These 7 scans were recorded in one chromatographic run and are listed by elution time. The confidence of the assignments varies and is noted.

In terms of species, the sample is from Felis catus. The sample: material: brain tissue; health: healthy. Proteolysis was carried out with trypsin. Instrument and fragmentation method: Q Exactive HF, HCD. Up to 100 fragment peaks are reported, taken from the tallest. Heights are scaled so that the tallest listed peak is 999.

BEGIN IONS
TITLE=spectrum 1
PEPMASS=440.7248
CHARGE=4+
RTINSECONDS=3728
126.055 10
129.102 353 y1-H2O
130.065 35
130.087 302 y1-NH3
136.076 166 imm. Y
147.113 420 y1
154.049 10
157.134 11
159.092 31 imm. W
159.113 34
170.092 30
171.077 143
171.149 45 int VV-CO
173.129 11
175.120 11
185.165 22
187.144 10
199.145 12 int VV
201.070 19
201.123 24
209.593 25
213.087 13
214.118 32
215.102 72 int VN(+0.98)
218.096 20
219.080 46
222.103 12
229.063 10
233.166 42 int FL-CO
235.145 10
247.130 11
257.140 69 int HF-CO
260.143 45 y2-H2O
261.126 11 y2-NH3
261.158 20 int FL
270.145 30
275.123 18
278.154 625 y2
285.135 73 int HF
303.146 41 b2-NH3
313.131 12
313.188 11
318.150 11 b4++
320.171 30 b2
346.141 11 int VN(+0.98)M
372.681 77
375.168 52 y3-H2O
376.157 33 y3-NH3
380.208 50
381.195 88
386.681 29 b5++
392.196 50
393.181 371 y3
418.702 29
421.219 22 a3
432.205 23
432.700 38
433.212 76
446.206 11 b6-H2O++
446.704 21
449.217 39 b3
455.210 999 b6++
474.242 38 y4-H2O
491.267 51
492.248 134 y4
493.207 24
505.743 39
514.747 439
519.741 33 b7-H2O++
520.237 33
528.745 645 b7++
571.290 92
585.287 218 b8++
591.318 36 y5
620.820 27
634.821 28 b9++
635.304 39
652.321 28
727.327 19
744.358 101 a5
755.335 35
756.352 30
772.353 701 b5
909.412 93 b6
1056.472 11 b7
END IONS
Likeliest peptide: YREWHHFLVVN(+0.98)MK
Reliability: high, 99%

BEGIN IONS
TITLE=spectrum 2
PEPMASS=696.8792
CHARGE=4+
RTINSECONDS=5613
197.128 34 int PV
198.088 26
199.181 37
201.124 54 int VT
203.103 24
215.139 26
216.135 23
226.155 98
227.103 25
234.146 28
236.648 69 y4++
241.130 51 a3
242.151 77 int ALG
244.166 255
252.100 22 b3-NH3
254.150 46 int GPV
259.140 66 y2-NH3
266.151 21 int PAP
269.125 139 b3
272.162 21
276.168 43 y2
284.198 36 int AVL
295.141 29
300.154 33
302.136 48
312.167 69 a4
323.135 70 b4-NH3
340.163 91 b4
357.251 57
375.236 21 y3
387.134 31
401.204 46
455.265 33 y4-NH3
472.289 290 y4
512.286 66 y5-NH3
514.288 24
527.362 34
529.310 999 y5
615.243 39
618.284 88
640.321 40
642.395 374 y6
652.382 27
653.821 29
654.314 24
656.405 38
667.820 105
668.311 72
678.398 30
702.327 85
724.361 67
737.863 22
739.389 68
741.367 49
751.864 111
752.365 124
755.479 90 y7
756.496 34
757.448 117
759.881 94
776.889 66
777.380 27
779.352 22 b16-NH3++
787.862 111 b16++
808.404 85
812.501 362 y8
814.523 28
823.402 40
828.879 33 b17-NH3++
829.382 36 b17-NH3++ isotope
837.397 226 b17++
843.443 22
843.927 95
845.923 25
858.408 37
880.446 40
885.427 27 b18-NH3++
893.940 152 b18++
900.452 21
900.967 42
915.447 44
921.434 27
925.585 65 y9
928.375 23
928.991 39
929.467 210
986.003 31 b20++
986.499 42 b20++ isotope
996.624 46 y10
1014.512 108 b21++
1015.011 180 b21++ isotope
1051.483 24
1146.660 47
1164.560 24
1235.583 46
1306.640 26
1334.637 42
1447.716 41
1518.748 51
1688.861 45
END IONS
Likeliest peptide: GNPAPSVHC(+57.02)ARPDSGAVLALGLLGPVTR selected as M+2
Reliability: fairly high, 90%

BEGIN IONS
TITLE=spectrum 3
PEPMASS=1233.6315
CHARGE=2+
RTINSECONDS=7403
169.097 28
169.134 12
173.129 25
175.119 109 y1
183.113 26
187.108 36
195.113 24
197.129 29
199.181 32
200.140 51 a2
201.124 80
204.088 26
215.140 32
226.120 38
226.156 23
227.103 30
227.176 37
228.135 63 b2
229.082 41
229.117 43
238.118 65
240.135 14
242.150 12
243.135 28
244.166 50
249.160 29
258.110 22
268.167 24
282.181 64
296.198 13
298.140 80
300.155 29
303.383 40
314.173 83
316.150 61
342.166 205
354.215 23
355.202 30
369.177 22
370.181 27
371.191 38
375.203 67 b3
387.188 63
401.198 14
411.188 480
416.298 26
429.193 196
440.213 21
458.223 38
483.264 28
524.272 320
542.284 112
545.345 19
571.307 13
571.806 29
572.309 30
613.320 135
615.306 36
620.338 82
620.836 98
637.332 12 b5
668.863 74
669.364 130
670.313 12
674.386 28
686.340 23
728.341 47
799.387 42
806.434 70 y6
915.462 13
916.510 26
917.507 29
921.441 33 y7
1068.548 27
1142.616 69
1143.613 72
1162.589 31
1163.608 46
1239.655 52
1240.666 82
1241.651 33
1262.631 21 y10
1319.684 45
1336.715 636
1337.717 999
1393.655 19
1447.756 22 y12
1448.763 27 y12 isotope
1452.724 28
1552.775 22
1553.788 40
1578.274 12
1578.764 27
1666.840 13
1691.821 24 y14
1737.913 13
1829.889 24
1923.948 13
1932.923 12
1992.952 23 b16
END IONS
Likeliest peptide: NIFVYHEDGKEIVDWFNALR selected as M+1
Reliability: low, 60%

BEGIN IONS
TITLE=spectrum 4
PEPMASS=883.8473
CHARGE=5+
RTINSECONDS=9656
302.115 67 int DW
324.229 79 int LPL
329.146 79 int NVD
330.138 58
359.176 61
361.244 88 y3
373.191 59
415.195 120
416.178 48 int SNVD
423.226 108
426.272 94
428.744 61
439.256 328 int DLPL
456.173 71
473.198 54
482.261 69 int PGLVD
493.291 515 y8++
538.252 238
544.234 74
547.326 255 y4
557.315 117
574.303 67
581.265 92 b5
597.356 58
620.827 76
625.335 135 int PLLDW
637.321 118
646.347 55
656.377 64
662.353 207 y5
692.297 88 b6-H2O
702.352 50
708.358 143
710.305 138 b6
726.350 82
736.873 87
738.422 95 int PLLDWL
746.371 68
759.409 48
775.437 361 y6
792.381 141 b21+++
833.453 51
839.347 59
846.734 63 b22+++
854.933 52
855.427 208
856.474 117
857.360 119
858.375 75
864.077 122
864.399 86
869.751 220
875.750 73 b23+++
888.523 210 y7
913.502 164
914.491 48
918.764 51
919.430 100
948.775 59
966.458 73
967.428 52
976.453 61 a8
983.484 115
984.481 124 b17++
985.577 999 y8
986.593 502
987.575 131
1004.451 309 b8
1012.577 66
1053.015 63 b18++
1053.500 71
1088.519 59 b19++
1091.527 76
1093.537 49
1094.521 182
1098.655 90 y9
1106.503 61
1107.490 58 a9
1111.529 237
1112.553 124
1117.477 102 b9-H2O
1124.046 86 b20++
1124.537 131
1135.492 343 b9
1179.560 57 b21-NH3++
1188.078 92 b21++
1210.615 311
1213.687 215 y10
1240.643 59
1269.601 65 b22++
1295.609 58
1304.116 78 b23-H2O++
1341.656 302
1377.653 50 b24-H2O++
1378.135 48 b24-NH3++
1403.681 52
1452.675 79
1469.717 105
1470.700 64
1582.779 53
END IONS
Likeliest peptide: ELSNHEFFMPGLVDTHIHAAQYSFAGSNVDLPLLDWLTK selected as M+2
Reliability: fairly high, 85%
Not ruled out: ELSNHEFFMPGLVDTHIHAAQYSFAGSN(+0.98)VDLPLLDWLTK selected as M+1 [very low, 15%]

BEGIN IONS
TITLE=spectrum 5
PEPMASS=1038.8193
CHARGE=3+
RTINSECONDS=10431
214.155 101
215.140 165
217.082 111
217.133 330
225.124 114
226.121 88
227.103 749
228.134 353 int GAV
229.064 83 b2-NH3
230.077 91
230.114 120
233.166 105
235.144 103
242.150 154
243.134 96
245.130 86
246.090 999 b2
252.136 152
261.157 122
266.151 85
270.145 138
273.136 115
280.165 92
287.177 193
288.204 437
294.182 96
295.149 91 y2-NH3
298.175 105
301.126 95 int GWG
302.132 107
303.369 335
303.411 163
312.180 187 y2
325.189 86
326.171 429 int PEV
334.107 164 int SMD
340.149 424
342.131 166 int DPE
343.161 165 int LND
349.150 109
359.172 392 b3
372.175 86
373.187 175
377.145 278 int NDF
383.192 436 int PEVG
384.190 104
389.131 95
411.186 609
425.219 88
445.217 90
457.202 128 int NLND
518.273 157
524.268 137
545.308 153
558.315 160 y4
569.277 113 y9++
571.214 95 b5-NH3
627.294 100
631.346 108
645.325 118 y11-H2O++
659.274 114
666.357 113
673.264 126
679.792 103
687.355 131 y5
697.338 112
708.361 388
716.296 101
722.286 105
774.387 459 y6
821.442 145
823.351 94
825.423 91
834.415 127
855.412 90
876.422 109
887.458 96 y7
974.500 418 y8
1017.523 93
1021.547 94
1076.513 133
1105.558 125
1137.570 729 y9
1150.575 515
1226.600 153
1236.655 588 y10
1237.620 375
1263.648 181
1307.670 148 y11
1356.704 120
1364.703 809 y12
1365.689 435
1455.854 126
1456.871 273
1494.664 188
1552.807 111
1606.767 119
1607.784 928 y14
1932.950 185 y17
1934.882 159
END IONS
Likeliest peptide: MNLNDFISMDPEVGWGAVYSLSEFVHR selected as M+1
Reliability: low, 55%
Not ruled out: MNLN(+0.98)DFISMDPEVGWGAVYSLSEFVHR [low, 45%]

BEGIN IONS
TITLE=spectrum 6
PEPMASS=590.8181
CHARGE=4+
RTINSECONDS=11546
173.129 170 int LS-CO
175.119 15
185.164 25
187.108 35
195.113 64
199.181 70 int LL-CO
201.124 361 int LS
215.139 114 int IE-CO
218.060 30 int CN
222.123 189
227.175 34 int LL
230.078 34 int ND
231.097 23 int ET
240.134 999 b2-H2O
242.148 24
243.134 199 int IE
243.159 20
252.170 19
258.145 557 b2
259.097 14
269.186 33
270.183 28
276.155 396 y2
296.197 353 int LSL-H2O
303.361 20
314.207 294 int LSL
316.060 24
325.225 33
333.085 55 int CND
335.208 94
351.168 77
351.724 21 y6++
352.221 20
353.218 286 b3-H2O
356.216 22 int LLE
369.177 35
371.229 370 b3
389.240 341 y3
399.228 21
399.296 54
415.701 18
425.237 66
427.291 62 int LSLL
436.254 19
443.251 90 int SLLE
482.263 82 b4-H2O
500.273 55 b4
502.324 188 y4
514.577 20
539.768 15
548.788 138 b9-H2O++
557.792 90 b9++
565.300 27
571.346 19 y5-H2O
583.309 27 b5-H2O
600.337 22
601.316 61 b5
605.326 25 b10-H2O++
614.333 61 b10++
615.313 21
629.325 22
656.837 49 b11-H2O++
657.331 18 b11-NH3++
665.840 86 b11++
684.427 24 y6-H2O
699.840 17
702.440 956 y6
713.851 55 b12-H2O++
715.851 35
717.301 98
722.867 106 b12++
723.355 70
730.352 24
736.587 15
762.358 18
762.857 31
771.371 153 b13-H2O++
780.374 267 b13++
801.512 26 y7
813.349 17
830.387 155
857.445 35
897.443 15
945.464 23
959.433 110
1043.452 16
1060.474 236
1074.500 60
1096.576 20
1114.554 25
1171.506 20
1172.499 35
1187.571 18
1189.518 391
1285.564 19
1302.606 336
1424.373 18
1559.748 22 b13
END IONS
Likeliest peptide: EKIETELRDICNDVLSLLEK
Reliability: high, 99%

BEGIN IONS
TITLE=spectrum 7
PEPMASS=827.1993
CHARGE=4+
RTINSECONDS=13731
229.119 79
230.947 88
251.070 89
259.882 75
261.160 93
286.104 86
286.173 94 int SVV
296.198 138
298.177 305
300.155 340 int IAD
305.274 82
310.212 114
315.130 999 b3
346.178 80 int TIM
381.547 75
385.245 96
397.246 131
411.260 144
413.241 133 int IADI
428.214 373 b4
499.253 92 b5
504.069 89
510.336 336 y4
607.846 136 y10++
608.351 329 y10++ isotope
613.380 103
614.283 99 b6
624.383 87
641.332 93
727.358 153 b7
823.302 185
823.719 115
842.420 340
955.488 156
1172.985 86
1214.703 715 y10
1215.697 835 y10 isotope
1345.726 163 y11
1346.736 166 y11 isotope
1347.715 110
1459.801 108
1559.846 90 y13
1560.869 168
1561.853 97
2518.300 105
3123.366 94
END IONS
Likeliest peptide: DAQIADILSTSESVVTITIMPAFIFEHIIK selected as M+3
Reliability: fairly high, 90%